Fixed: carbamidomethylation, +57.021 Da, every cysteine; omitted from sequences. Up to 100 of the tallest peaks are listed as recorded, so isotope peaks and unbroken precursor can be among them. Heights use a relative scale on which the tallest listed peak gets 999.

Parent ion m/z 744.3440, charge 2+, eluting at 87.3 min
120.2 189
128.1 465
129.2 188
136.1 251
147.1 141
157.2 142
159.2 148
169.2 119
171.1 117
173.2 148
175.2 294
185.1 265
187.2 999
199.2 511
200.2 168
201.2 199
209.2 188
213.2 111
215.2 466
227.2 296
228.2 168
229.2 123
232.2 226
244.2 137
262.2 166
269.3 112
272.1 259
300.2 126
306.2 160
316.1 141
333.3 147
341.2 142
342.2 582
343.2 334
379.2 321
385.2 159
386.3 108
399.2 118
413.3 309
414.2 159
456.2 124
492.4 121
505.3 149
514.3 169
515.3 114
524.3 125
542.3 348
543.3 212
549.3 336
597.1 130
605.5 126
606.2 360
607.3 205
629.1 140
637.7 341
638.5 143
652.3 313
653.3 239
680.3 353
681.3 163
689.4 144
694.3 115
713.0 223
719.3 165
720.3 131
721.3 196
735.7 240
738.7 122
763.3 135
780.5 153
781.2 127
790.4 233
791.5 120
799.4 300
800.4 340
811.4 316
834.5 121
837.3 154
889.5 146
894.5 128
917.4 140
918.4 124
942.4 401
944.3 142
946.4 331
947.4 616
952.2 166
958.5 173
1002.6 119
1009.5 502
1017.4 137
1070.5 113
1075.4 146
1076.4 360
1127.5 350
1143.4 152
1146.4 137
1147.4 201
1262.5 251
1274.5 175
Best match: [Acetyl]-LADAEFFFNTDR (0.85)
Modifications: acetylation on the N-terminus
Elemental formula: C68H94N16O22
Calculated monoisotopic mass: 1486.6729 Da
Explained intensity: 25%
Cleavages seen: 8 of 11
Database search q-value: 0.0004
Neutral mass: 1486.673 Da
Order not fixed by the main ion series: L1-A2, N9-D11
Ions assigned: F immonium (120.2), a1 (128.1), y1 (175.2), a2 (199.2), b2-H2O (209.2), b2 (227.2), y2-H2O (272.1), b3 (342.2), a4 (385.2), b4 (413.3), y4 (505.3), a5 (514.3), b5-H2O (524.3), b5 (542.3), y5 (652.3), b6 (689.4), y6 (799.4), y7 (946.4), y8 (1075.4), y9 (1146.4)

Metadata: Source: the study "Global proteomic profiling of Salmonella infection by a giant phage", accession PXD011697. The sample was taken from Salmonella phage SPN3US. Experimental condition: material: cells; medium: M9CA medium with glucose. Protein digestion was performed with trypsin. Instrument: Orbitrap Fusion Lumos. Fragment tolerance: 0.5 m/z.